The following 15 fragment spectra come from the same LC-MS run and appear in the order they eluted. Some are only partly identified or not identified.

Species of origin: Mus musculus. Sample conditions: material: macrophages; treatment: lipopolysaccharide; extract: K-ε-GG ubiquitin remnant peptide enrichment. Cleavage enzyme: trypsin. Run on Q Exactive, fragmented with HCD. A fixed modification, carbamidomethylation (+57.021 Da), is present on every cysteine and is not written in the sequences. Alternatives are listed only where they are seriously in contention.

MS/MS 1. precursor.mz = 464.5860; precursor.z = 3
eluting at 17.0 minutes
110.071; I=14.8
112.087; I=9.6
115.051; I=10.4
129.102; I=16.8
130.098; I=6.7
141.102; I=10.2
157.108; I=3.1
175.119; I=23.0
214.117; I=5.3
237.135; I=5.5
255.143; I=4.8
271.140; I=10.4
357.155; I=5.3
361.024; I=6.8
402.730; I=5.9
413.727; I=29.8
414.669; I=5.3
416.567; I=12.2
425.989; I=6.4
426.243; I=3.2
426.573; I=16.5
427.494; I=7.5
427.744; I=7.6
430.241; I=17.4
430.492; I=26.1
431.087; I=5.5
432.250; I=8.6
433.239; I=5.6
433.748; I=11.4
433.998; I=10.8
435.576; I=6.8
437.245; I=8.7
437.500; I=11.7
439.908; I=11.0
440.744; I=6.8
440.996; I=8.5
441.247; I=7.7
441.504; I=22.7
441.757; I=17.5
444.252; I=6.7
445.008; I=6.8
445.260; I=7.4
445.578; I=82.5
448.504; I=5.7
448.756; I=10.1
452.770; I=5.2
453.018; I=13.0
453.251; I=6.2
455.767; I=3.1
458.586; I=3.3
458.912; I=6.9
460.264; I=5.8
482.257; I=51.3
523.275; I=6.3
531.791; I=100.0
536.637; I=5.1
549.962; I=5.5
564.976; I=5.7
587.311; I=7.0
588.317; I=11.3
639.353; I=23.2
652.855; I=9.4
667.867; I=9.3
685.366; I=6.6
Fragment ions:
531.791: y8 2+
482.257: y7 2+
413.727: y6 2+
175.119: y1
110.071: imm H
112.087: imm R-NH3
652.855: y9 2+
445.260: y3
458.912: prec-NH3 3+
435.576: y9 3+
523.275: y8-NH3 2+
458.586: prec-H2O 3+
157.108: y1-H2O
Putative peptide: SK[GG]VHHMLNRR
Confidence: 95%
Mods: a diglycine remnant of ubiquitin on K2
Chemical formula: C57H98N24O15S
Protein: Interferon-induced protein with tetratricopeptide repeats 2 (Ifit2, Q64112)
Location: 290-299
Organism: Mus musculus
Precursor neutral mass: 1390.736 Da

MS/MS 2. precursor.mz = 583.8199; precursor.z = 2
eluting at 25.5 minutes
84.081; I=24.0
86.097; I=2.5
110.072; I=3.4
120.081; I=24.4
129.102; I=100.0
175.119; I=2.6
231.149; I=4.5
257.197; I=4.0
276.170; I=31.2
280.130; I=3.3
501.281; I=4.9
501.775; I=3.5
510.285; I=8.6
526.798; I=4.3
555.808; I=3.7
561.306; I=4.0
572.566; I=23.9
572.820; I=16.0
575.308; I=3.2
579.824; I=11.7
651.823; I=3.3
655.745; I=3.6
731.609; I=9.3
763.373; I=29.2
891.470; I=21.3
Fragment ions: -
Putative peptide: no reliable match
Precursor neutral mass: 1165.625 Da

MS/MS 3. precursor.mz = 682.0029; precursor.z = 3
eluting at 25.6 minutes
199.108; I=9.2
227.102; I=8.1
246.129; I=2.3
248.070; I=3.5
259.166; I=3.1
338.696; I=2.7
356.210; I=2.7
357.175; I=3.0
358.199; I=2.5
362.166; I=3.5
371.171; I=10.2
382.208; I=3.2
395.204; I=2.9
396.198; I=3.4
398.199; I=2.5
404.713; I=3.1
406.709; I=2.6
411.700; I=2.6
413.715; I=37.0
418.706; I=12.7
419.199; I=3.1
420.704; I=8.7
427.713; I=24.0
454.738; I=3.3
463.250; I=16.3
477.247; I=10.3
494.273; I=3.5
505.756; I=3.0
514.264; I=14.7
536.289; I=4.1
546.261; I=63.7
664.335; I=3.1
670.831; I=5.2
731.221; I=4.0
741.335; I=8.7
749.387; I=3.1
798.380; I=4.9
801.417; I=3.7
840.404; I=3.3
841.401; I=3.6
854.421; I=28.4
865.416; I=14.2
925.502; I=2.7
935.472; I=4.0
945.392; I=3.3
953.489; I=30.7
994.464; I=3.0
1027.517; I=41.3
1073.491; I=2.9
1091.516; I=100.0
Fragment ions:
1091.516: y8
546.261: y8 2+
1027.517: y8-CH4SO
953.489: b8
854.421: b7
427.713: b7 2+
514.264: y8-CH4SO 2+
865.416: y6
418.706: b7-H2O 2+
477.247: b8 2+
371.171: b6 2+
199.108: int PE-CO
741.335: b6
227.102: int PE
536.289: y3
935.472: b8-H2O
801.417: y6-CH4SO
362.166: b6-H2O 2+
494.273: b4
248.070: int SC
419.199: b7-NH3 2+
994.464: y7
395.204: b3
Putative peptide: HKEVSCLVPESNQK[GG]M[Oxidation]K
Confidence: 99%
Mods: a diglycine remnant of ubiquitin on K14 and oxidation on M15
Chemical formula: C84H142N26O29S2
Protein: S-adenosylmethionine-dependent nucleotide dehydratase RSAD2 (Rsad2, Q8CBB9)
Location: 284-299
Organism: Mus musculus
Precursor neutral mass: 2042.987 Da

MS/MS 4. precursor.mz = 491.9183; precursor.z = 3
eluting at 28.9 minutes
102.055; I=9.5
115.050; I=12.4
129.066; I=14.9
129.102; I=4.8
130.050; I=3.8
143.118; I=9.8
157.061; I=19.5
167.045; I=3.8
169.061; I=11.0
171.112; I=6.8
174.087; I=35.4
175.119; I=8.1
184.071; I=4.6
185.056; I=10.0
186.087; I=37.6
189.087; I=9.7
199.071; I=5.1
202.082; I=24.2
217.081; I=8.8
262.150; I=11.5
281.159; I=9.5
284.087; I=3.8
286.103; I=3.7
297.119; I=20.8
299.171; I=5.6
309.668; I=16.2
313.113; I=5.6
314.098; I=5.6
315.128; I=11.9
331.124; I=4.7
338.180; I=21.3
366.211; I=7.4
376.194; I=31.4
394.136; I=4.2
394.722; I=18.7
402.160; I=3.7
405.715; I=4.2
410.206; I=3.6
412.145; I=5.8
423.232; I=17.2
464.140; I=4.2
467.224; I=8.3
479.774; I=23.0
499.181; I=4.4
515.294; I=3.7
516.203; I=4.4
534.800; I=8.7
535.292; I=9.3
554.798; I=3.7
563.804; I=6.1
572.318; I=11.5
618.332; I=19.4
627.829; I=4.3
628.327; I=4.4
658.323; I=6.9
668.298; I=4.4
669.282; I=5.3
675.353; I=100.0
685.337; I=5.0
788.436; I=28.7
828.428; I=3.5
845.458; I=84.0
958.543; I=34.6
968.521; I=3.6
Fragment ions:
675.353: y5
845.458: y7
186.087: int GQ
174.087: a2
958.543: y8
376.194: y3
788.436: y6
202.082: b2
479.774: y8 2+
338.180: y5 2+
297.119: int EGQ-H2O
618.332: y4
394.722: y6 2+
423.232: y7 2+
309.668: y4 2+
315.128: int EGQ
262.150: y2
572.318: y10 2+
185.056: b2-NH3
143.118: int LG-CO
189.087: int SE-CO
102.055: imm E
535.292: y9-NH3 2+
217.081: int SE
534.800: y9-H2O 2+
175.119: y1
658.323: y5-NH3
171.112: int LG
563.804: y10-NH3 2+
314.098: b3-NH3
313.113: b3-H2O
299.171: int GQL
669.282: b7-NH3
199.071: int SE-H2O
331.124: b3
184.071: b2-H2O
628.327: y11-NH3 2+
499.181: b5-NH3
668.298: b7-H2O
516.203: b5
627.829: y11-H2O 2+
402.160: int SEGQ
828.428: y7-NH3
Putative peptide: NSEGQLGLGK[GG]NSR
Confidence: 99%
Mods: a diglycine remnant of ubiquitin on K10
Chemical formula: C58H100N22O23
Protein: E3 ISG15--protein ligase Herc6 (Herc6, F2Z461)
Location: 154-166
Organism: Mus musculus
Precursor neutral mass: 1472.733 Da

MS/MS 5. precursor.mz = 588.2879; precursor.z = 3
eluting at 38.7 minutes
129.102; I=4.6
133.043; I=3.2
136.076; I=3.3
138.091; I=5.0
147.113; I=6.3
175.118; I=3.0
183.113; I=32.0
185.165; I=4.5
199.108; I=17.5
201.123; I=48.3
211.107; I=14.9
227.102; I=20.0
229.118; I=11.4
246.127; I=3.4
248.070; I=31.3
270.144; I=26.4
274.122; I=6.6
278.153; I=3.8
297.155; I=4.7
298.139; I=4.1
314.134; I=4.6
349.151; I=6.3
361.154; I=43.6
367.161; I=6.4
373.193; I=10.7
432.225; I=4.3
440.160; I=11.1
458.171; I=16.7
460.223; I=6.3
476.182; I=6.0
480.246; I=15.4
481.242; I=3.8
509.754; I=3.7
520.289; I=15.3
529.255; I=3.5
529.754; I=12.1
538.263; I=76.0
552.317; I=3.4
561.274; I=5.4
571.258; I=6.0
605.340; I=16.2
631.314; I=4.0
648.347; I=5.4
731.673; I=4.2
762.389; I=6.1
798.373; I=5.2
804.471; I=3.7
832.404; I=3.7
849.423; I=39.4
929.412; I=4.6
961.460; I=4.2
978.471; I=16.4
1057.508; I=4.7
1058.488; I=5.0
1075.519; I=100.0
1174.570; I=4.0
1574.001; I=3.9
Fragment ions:
1075.519: y8
538.263: y8 2+
201.123: a2
361.154: int SCL
849.423: y6
248.070: int SC
227.102: int PE
199.108: int PE-CO
458.171: b4-H2O
978.471: y7
520.289: y3
211.107: b2-H2O
529.754: y8-NH3 2+
229.118: b2
373.193: int CLV
274.122: int CL
460.223: int VSCL
147.113: y1
762.389: y5
571.258: b5-H2O
476.182: b4
648.347: y4
798.373: int PESNQK[GG]
1058.488: y8-NH3
1057.508: y8-H2O
314.134: int PES
129.102: y1-H2O
298.139: b3-H2O
631.314: y4-NH3
278.153: y2
832.404: y6-NH3
529.255: y8-H2O 2+
246.127: int CL-CO
133.043: imm C(cam)
Putative peptide: EVSCLVPESNQK[GG]MK
Confidence: 99%
Mods: a diglycine remnant of ubiquitin on K12
Chemical formula: C72H123N21O26S2
Protein: S-adenosylmethionine-dependent nucleotide dehydratase RSAD2 (Rsad2, Q8CBB9)
Location: 286-299
Organism: Mus musculus
Precursor neutral mass: 1761.842 Da

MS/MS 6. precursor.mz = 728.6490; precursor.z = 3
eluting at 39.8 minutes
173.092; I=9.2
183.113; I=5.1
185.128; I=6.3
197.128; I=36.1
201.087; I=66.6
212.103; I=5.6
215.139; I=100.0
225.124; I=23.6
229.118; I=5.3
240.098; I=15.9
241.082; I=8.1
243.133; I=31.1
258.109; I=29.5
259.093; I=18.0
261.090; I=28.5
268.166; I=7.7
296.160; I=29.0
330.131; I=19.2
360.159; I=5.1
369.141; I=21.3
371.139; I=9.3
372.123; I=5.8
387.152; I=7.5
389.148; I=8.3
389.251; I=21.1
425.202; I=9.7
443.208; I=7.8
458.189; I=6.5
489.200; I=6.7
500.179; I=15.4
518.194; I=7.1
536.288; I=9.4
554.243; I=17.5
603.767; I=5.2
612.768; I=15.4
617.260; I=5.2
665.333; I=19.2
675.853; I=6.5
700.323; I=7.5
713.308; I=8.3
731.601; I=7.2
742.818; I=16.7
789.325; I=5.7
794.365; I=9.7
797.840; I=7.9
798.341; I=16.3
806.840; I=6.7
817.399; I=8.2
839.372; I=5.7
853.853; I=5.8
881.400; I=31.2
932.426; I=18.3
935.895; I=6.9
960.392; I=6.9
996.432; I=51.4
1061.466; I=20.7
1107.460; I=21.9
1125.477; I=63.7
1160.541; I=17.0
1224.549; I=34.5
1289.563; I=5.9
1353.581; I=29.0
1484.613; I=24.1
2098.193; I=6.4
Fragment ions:
215.139: a2
201.087: int AE
1125.477: y8
996.432: y7
1224.549: y9
881.400: y6
243.133: b2
258.109: int EQ
296.160: b3-H2O
1353.581: y10
261.090: int ME
1484.613: y11
225.124: b2-H2O
1107.460: y8-H2O
369.141: int EEQ-H2O
389.251: y2
330.131: int AEE
665.333: y4
932.426: y7-CH4SO
259.093: int EE
554.243: b5-H2O
1160.541: y9-CH4SO
742.818: y11 2+
798.341: y12-NH3 2+
240.098: int EQ-H2O
612.768: y9 2+
425.202: b4-H2O
794.365: y5
536.288: y3
371.139: int EQM-H2O
173.092: int AE-CO
389.148: int EQM
817.399: y6-CH4SO
241.082: int EE-H2O
797.840: y12-H2O 2+
443.208: b4
700.323: b6
387.152: int EEQ
518.194: int EEQM
960.392: b8
935.895: y14 2+
489.200: int MEVE
806.840: y12 2+
458.189: int AEEQ
185.128: int LA
229.118: int EV
603.767: y9-H2O 2+
360.159: int MEV
Putative peptide: ELAEEQMEVEDSEEM[Oxidation]K[GG]K
Confidence: 85%
Other candidates: ELAEEQMEVEDSEEM[Oxidation]KK[GG] (10%)
Mods: oxidation on M15 and a diglycine remnant of ubiquitin on K16
Chemical formula: C87H142N22O39S2
Protein: E3 ubiquitin-protein ligase RNF213 (Rnf213, E9Q555)
Location: 3446-3462
Organism: Mus musculus
Precursor neutral mass: 2182.925 Da

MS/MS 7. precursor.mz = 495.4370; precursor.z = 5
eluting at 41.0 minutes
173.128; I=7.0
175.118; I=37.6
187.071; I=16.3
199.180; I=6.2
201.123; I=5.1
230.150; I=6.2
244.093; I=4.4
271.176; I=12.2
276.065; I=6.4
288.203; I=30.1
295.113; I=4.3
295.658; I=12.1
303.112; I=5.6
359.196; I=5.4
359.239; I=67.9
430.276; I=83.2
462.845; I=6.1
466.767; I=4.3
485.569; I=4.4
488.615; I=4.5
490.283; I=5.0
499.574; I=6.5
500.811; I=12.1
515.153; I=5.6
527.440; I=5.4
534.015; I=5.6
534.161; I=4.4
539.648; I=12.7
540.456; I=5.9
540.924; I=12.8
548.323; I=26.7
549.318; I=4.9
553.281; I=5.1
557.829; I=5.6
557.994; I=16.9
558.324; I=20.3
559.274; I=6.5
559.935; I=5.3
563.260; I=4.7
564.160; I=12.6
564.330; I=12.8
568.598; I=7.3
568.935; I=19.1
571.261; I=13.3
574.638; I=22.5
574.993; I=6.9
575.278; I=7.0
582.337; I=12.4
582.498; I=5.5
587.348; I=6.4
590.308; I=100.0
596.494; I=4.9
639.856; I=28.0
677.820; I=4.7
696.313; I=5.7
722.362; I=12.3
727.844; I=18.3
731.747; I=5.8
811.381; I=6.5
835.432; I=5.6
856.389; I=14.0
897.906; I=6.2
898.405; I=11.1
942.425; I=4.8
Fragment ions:
590.308: y5
430.276: y4
359.239: y3
175.118: y1
288.203: y2
727.844: b11 2+
856.389: b13 2+
571.261: b13 3+
271.176: y2-NH3
295.658: y5 2+
898.405: b14-NH3 2+
173.128: int VT-CO
276.065: b2
897.906: b14-H2O 2+
303.112: int ACA
201.123: int VT
942.425: b15 2+
485.569: b11 3+
Putative peptide: CDIHTK[GG]FVTHTPCTACAAIR
Confidence: 90%
Mods: a diglycine remnant of ubiquitin on K6
Chemical formula: C103H165N33O32S3
Protein: Stabilin-1 (Stab1, Q8R4Y4)
Location: 33-52
Organism: Mus musculus
Precursor neutral mass: 2472.149 Da

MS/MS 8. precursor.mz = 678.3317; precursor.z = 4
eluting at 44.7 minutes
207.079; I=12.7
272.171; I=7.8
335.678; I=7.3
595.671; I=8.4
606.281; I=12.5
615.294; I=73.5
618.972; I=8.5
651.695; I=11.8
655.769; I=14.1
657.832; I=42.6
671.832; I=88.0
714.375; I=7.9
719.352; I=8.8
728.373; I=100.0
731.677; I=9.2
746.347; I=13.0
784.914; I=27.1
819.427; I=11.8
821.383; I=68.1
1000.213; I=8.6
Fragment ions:
728.373: b14 2+
671.832: b13 2+
615.294: b12 2+
821.383: y7
784.914: b15 2+
746.347: int PSTSK[GG]M
207.079: y2
606.281: b12-H2O 2+
819.427: b16-H2O 2+
Putative peptide: KTDLSSHSQTSGILLSSM[Oxidation]PSTSK[GG]MG
Confidence: 90%
Mods: oxidation on M18 and a diglycine remnant of ubiquitin on K23
Chemical formula: C110H188N32O43S2
Protein: Adhesion G protein-coupled receptor E1 (Adgre1, Q61549)
Location: 907-931
Organism: Mus musculus
Precursor neutral mass: 2709.298 Da

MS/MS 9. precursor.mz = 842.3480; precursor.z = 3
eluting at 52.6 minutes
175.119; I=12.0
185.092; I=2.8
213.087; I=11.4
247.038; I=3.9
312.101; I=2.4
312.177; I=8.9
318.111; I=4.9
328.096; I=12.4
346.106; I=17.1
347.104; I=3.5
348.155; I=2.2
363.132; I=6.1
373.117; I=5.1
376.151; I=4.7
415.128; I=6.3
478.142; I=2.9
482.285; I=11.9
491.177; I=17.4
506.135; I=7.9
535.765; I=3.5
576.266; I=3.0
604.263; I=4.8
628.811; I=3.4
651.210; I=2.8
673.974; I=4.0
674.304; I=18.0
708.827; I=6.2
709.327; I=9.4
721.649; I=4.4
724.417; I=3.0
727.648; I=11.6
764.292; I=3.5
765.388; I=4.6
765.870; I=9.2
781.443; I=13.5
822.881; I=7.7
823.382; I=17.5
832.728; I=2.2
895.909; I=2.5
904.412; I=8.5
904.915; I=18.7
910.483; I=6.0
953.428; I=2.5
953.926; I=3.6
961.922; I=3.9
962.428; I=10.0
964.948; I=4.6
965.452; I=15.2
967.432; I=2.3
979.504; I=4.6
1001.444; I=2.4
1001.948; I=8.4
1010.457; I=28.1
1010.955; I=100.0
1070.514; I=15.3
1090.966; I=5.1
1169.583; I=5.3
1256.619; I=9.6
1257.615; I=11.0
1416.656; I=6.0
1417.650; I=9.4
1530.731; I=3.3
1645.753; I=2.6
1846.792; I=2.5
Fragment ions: -
Putative peptide: no confident match
Precursor neutral mass: 2524.022 Da

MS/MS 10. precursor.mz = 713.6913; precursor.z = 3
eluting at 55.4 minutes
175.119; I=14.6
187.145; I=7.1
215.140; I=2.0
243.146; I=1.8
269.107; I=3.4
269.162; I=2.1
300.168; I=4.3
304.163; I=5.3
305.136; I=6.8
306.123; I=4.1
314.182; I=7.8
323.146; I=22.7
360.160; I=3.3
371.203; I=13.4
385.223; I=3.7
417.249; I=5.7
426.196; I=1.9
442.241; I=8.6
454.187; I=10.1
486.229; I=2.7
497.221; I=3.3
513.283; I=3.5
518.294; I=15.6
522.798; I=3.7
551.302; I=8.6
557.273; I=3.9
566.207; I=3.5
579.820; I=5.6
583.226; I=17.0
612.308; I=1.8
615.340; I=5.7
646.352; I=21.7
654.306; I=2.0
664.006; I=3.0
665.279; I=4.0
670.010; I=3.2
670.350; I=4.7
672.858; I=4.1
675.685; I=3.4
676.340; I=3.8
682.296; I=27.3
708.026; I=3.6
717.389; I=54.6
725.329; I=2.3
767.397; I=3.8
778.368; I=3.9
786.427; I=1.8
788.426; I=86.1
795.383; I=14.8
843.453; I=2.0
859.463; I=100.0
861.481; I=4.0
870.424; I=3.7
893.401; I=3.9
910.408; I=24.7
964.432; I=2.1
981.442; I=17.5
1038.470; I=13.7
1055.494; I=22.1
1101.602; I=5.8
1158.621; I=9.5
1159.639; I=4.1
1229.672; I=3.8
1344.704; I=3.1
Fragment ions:
859.463: y8
788.426: y7
717.389: y6
682.296: b6
910.408: b8
323.146: b3
646.352: y5
981.442: b9
583.226: b5
518.294: y4
795.383: b7
175.119: y1
1038.470: b10
371.203: int AGK[GG]
454.187: b4
1158.621: y10
551.302: y9 2+
442.241: int AGK[GG]A
314.182: int K[GG]A
187.145: int TL-CO
305.136: b3-H2O
1101.602: y9
615.340: y11 2+
417.249: y3
579.820: y10 2+
304.163: y2
300.168: int GK[GG]
306.123: b3-NH3
665.279: b6-NH3
1229.672: y11
385.223: int K[GG]AA
708.026: prec-NH3 3+
566.207: b5-NH3
269.107: int HM
497.221: int HMEV
360.160: int MEV
1344.704: y12
486.229: int DAGK[GG]
964.432: b9-NH3
215.140: int TL
843.453: y15 2+
654.306: a6
Putative peptide: ANHMEVLDAGK[GG]AAAQTLER
Confidence: 99%
Mods: a diglycine remnant of ubiquitin on K11
Chemical formula: C88H147N29O31S
Protein: Purine nucleoside phosphorylase (Pnp, P23492)
Location: 255-273
Organism: Mus musculus
Precursor neutral mass: 2138.052 Da

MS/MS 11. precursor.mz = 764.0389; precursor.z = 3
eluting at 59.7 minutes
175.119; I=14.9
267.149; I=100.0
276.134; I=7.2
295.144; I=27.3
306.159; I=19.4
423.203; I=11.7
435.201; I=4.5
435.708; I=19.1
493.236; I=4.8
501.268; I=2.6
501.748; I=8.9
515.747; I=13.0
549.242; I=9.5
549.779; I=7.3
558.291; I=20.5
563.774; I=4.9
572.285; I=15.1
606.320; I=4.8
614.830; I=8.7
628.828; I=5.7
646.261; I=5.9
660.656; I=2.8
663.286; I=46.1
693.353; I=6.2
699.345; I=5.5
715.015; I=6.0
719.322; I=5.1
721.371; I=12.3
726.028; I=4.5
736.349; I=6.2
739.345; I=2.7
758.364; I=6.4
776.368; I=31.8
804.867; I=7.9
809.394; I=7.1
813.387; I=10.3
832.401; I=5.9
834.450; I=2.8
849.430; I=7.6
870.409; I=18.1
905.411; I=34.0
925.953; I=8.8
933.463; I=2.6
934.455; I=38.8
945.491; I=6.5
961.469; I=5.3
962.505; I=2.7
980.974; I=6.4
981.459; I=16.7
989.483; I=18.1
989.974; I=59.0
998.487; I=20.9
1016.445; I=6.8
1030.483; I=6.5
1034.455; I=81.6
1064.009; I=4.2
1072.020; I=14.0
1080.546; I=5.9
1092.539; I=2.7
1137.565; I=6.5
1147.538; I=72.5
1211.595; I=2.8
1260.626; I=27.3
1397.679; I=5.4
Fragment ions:
267.149: a2
1034.455: y8
1147.538: y9
989.974: y15-NH3 2+
663.286: y5
934.455: y14 2+
905.411: y7
776.368: y6
1260.626: y10
295.144: b2
998.487: y15 2+
306.159: y2
989.483: y15-H2O 2+
572.285: b8 2+
175.119: y1
1072.020: y16 2+
515.747: b7 2+
423.203: b3
813.387: y13 2+
549.242: y4
804.867: y13-NH3 2+
276.134: int FQ
1016.445: y8-H2O
1030.483: b7
758.364: prec-NH3 3+
693.353: b10 2+
715.015: y16 3+
646.261: y5-NH3
628.828: b9 2+
699.345: y11 2+
1397.679: y11
563.774: b8-NH3 2+
435.201: y3
Putative peptide: FFQK[GG]NNHLIEEINNEMR
Confidence: 99%
Mods: a diglycine remnant of ubiquitin on K4
Chemical formula: C99H152N30O31S
Protein: Protein mono-ADP-ribosyltransferase PARP14 (Parp14, Q2EMV9)
Location: 332-348
Organism: Mus musculus
Precursor neutral mass: 2289.095 Da

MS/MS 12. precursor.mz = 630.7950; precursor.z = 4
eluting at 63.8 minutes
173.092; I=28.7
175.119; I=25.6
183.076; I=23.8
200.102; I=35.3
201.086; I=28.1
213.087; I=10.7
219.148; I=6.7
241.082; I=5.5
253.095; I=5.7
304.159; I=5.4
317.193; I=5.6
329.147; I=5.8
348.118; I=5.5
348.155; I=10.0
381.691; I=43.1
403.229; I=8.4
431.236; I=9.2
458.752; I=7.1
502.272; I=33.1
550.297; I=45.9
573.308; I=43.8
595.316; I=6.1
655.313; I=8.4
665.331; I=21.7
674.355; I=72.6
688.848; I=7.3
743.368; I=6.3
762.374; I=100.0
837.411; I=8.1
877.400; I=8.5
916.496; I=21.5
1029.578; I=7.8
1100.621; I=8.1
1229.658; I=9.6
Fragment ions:
762.374: y6
550.297: y4
381.691: y6 2+
173.092: a2
201.086: b2
175.119: y1
183.076: b2-H2O
213.087: int DP
348.155: b3
877.400: y7
403.229: y3
304.159: y2
Putative peptide: AEFVWHK[GG]LSADNMDPDFVER
Confidence: 90%
Mods: a diglycine remnant of ubiquitin on K7
Chemical formula: C112H162N30O35S
Precursor neutral mass: 2519.151 Da

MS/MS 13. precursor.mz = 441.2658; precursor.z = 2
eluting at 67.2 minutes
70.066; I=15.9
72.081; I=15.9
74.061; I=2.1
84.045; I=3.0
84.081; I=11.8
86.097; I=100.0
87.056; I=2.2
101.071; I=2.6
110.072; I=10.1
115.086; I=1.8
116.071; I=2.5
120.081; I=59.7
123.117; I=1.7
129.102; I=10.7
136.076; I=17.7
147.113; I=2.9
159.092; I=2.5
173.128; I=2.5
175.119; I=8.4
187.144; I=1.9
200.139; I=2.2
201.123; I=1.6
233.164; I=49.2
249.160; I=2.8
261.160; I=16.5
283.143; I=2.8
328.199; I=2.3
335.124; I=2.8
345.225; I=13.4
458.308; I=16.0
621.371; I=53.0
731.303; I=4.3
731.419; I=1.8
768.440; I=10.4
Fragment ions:
86.097: imm L/I
120.081: imm F
621.371: y5
233.164: a2
136.076: imm Y
261.160: b2
458.308: y4
345.225: y3
768.440: y6
175.119: y1
328.199: y3-NH3
Putative peptide: IFYIGLR
Confidence: 45%
Other candidates: LFYLGIR (45%); other (10%)
Precursor neutral mass: 880.517 Da

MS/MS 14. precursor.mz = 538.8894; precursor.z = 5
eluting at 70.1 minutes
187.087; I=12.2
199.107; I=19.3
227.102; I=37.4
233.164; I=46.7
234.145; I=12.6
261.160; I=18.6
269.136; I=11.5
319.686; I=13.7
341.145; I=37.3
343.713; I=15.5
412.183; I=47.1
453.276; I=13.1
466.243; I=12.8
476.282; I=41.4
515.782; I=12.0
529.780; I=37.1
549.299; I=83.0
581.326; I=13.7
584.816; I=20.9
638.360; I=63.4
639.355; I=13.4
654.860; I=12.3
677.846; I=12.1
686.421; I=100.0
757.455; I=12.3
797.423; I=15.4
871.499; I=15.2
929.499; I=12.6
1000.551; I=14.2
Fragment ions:
686.421: y5
549.299: y9 2+
412.183: int APEN
233.164: int FI-CO
476.282: y3
227.102: int PE
341.145: int PEN
529.780: b9-H2O 2+
584.816: y10 2+
199.107: int PE-CO
261.160: int FI
343.713: y5 2+
797.423: b13 2+
871.499: y7
1000.551: y8
234.145: y2
929.499: b8
757.455: y6
Putative peptide: ESKKEDLVFIFWAPENAPLK[GG]SK
Confidence: 90%
Mods: a diglycine remnant of ubiquitin on K20
Chemical formula: C125H192N30O36
Protein: Cofilin-1 (Cfl1, P18760)
Location: 93-114
Organism: Mus musculus
Precursor neutral mass: 2689.411 Da

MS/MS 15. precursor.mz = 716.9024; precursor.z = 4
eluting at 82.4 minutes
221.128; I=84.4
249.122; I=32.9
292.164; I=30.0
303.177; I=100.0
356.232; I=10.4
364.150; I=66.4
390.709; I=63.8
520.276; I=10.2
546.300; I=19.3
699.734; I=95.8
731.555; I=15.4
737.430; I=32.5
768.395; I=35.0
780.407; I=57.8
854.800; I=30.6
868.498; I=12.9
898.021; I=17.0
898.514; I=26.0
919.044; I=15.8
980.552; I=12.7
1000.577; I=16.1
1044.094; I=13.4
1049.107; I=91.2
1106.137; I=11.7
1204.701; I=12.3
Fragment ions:
303.177: y2
699.734: y17 3+
1049.107: y17 2+
221.128: a2
364.150: b3
390.709: y6 2+
780.407: y6
768.395: b6
249.122: b2
737.430: y18 3+
854.800: b21 3+
292.164: int YK
546.300: y4
1000.577: y16 2+
919.044: y15 2+
520.276: int DYKI
Putative peptide: TFDYKIPYTTVLRLFLLPHKDQR
Confidence: 90%
Mods: none
Chemical formula: C136H210N34O34
Protein: FACT complex subunit SSRP1 (Ssrp1, Q08943)
Location: 229-251
Organism: Mus musculus
Precursor neutral mass: 2863.580 Da